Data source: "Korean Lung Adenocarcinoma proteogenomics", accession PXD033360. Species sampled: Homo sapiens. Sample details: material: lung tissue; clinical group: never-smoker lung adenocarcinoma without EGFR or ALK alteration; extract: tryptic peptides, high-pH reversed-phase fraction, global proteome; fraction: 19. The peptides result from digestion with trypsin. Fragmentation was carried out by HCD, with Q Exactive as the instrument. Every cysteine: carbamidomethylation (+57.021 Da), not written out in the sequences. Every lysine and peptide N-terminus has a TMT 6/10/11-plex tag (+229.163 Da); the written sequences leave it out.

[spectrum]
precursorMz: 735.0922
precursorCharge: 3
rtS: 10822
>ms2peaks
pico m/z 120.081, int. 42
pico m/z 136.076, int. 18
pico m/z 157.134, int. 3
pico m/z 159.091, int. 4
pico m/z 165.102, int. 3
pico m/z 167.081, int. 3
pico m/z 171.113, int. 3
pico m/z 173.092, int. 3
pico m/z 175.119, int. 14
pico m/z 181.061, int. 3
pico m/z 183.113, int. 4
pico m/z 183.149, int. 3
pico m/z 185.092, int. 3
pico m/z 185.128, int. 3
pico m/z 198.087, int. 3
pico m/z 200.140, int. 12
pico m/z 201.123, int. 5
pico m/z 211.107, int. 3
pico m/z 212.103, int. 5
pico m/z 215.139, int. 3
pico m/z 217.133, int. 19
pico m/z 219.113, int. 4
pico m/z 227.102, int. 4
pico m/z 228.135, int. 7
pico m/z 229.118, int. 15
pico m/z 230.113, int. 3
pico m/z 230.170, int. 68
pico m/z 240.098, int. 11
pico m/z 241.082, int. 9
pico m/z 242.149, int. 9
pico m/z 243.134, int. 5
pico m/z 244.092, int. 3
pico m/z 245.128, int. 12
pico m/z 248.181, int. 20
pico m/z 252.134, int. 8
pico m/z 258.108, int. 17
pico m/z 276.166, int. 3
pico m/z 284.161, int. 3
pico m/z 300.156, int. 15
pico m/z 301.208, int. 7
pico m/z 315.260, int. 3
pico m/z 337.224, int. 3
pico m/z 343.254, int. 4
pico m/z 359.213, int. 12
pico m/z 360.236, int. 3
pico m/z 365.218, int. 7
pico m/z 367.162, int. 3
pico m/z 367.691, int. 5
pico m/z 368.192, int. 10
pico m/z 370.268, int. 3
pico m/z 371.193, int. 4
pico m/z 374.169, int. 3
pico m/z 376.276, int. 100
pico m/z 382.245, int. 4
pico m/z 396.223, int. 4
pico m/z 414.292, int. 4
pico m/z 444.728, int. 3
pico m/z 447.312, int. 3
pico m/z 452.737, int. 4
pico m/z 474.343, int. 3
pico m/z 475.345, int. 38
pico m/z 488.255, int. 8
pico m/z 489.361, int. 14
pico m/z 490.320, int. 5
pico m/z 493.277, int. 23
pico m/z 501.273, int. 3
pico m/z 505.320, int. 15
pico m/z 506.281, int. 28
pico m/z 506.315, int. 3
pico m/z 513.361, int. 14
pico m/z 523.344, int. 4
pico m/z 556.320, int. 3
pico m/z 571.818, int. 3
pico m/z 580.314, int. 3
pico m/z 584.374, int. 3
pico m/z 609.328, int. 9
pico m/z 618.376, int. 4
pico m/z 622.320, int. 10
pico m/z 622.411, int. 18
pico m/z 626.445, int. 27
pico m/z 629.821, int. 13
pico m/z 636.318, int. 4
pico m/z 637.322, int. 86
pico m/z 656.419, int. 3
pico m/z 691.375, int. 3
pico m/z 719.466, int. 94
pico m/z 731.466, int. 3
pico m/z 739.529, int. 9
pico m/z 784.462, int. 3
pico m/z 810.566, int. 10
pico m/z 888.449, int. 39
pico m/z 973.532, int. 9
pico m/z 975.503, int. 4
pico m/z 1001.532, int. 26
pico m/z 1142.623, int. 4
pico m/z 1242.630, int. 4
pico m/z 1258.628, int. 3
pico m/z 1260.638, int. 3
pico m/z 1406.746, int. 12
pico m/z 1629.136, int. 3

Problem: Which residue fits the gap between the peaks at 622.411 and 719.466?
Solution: The match is proline (P): gap 97.055, residue mass 97.053.

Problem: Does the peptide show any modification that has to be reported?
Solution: None to report.

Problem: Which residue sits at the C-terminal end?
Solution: That is lysine (K).

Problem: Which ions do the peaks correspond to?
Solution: y(1) +K 376.276, y(2) +V 475.345, y(3) +F 622.411, y(4) +P 719.466, y(4)^2+ 360.236, b(1) +E 359.213, b(2) +F 506.281, b(3) +M 637.322, b(6) +PPG 888.449, b(7) +L 1001.532, b(9) +QE 1258.628, a(3) 609.328, a(7) 973.532, int(GL) 171.113, int(EL-28) 215.139, int(PF-28) 217.133, int(QE-28) 230.113, int(QE-18) 240.098, int(LQ) 242.149, int(EL) 243.134, int(PF) 245.128, int(PPG) 252.134, int(QE) 258.108, int(PPGL) 365.218, int(LQE) 371.193, int(PGLQ) 396.223, int(PPGLQ) 493.277, int(PPGLQE) 622.320, immonium F 120.081, tag ion 230.170

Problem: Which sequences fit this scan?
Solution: EFMPPGLQELIPFVK, probability 0.99

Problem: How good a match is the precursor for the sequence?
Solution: Theoretical m/z 735.0916; mass error +0.9 ppm.

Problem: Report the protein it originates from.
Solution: Serine--tRNA ligase, cytoplasmic (SARS1, P49591), residues 458 to 472.

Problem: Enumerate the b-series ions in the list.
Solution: b1, b2, b3, b6, b7 and b9.